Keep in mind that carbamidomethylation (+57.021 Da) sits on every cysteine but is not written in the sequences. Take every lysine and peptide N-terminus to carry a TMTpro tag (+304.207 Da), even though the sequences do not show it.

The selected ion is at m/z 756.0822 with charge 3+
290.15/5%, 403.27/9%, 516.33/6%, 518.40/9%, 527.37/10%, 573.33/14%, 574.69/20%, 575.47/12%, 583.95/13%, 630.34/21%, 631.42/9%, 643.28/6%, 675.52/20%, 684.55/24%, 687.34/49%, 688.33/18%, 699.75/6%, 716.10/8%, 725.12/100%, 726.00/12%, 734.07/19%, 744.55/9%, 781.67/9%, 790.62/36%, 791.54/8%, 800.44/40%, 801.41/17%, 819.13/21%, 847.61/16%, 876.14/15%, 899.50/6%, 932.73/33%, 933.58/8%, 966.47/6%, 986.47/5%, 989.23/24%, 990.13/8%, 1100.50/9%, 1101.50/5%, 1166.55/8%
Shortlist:
  AFTDLNSINSVLGGGILDR	confident
Elemental formula: C93[13C]7H165N25[15N]2O32
Bond coverage: 12 of 18
Precursor neutral mass: 2265.225 Da
Stretches of unproven order: A1-N6, D18-R19
Labelled peaks:
290.15/5% (y2+), 403.27/9% (y3+), 516.33/6% (y4+), 518.40/9% (unassigned), 527.37/10% (b7++), 573.33/14% (y5+), 574.69/20% (unassigned), 575.47/12% (unassigned), 583.95/13% (b8++), 630.34/21% (y6+), 631.42/9% (y6+ iso1), 643.28/6% (unassigned), 675.52/20% (b10-H2O++), 684.55/24% (b10++), 687.34/49% (y7+), 688.33/18% (y7+ iso1), 699.75/6% (unassigned), 716.10/8% (unassigned), 725.12/100% (b11-H2O++), 726.00/12% (unassigned), 734.07/19% (b11++), 744.55/9% (unassigned), 781.67/9% (b12-H2O++), 790.62/36% (b12++), 791.54/8% (unassigned), 800.44/40% (y8+), 801.41/17% (y8+ iso1), 819.13/21% (b13++), 847.61/16% (b14++), 876.14/15% (b15++), 899.50/6% (y9+), 932.73/33% (b16++), 933.58/8% (unassigned), 966.47/6% (b6+), 986.47/5% (y10+), 989.23/24% (b17++), 990.13/8% (unassigned), 1100.50/9% (y11+), 1101.50/5% (y11+ iso1), 1166.55/8% (b8+)

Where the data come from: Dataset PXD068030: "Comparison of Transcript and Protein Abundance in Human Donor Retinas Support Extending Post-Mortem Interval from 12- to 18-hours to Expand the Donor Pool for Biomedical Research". The sample analysed here came from Homo sapiens. Conditions of this sample: material: retina (macular punch inferior to fovea); mixed in multiplex: post-mortem interval 12 h and 18 h, 7 donors; fraction: high pH fraction 31% acetonitrile. Peptides were generated by digestion with trypsin. Note that the data were acquired on Orbitrap Eclipse with CID fragmentation. Fragment m/z values are accurate only to about 0.5.